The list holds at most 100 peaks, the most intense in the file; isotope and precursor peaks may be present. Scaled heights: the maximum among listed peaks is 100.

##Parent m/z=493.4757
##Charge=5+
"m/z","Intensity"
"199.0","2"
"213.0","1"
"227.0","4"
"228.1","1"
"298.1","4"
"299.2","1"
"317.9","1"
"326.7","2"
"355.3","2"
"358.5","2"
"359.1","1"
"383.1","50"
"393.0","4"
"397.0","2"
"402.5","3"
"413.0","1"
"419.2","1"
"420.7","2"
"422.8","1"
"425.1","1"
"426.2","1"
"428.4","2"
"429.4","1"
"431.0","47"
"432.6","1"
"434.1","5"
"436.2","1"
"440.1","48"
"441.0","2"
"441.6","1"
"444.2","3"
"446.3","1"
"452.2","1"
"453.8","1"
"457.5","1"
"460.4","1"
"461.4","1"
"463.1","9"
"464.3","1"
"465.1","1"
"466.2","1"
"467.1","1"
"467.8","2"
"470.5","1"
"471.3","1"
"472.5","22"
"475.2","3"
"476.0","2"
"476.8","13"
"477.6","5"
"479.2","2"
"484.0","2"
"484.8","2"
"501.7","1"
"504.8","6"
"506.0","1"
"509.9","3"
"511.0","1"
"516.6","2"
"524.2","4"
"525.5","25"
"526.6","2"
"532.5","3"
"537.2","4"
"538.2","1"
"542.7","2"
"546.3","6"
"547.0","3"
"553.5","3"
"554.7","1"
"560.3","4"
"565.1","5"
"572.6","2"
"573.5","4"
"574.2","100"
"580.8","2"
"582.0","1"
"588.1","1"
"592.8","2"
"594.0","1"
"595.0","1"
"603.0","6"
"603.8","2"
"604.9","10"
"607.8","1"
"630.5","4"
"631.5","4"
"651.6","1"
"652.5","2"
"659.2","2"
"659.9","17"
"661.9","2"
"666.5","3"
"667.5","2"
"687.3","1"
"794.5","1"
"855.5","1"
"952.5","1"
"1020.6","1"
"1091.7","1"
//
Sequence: PEAPEKPDKVLLPPPPADKPAEK
P(correct): 99%
Calculated monoisotopic mass: 2462.3421 Da | Precursor mass error: +0.0 ppm | Neutral mass: 2462.342 Da | Specificity: one end was not made by the enzyme
Peak annotations:
- y4, 444.2
- y8^2, 428.4
- y9^2 +P, 476.8
- y10^2 +P, 525.5
- y11^2 +P, 574.2
- y11^3, 383.1
- y12^2 +L, 630.5
- y17^3, 604.9
- b2 +PE, 227.0
- b3 +A, 298.1
- b5 +PE, 524.2
- b10^2, 546.3
- b11^2 +L, 603.0
- b12^3 +L, 440.1
- b13^3 +P, 472.5
- a2, 199.0

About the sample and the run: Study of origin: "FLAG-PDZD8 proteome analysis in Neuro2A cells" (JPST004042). The origin of the sample is Mus musculus. The sample: strain: Neuro2A; material: cells; extract: anti-FLAG immunoprecipitate, SDS-PAGE separated. Proteins were subjected to digestion with trypsin. MS used: LTQ Orbitrap. Fragment masses are of low resolution, good to about 0.5 m/z.